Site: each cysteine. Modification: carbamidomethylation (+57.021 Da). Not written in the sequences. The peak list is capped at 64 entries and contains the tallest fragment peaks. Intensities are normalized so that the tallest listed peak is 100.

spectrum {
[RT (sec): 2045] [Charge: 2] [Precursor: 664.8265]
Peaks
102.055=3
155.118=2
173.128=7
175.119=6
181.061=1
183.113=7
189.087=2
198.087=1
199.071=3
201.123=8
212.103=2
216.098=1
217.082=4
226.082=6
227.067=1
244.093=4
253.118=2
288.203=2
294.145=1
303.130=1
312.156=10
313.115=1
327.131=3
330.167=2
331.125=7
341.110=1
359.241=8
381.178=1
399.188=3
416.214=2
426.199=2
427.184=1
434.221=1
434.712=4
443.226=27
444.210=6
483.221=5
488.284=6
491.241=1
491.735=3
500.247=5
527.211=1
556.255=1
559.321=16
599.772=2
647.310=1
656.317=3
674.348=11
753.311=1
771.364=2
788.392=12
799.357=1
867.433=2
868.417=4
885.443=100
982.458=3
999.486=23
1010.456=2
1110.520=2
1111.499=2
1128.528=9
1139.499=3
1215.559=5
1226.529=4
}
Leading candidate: LSENPNDAEALR
How sure: very high
Alternative assignments: nothing close
Modifications: none; Precursor mass error: +1.2 ppm; Backbone bonds with an ion: 11 of 11; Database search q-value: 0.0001; Order not fixed by the main ion series: none
Peaks accounted for: 102.06: Imm-E; 173.13: a2; 175.12: y1; 183.11: b2-H2O; 189.09: internal-SE-CO; 199.07: internal-SE-H2O; 201.12: b2; 212.10: internal-NP; 216.10: internal-EN-CO; 217.08: internal-SE; 226.08: internal-EN-H2O; 244.09: internal-EN; 288.20: y2; 312.16: b3-H2O; 313.12: internal-SEN-H2O; 327.13: internal-PND; 330.17: b3; 331.13: internal-SEN; 359.24: y3; 416.21: a4; 426.20: b4-H2O; 427.18: b4-NH3; 434.22: y8-H2O 2+; 434.71: y8-NH3 2+; 443.23: y8 2+; 444.21: b4; 488.28: y4; 491.24: y9-H2O 2+; 491.74: y9-NH3 2+; 500.25: y9 2+; 527.21: internal-PNDAE; 556.26: y10-NH3 2+; 559.32: y5; 599.77: y11-NH3 2+; 656.32: precursor-NH3 2+; 674.35: y6; 753.31: b7-NH3; 771.36: y7-NH3; 788.39: y7; 867.43: y8-H2O; 868.42: y8-NH3; 885.44: y8; 982.46: y9-NH3; 999.49: y9; 1110.52: y10-H2O; 1111.50: y10-NH3; 1128.53: y10; 1215.56: y11

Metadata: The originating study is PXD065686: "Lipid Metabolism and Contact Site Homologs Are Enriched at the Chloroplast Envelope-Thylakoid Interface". The analysed material came from Lathyrus oleraceus. Conditions of this sample: material: chloroplast membrane fraction; extract: sucrose gradient membrane fraction, in-gel tryptic digest. The digest was prepared with trypsin. The experiment used Orbitrap Eclipse as its mass spectrometer.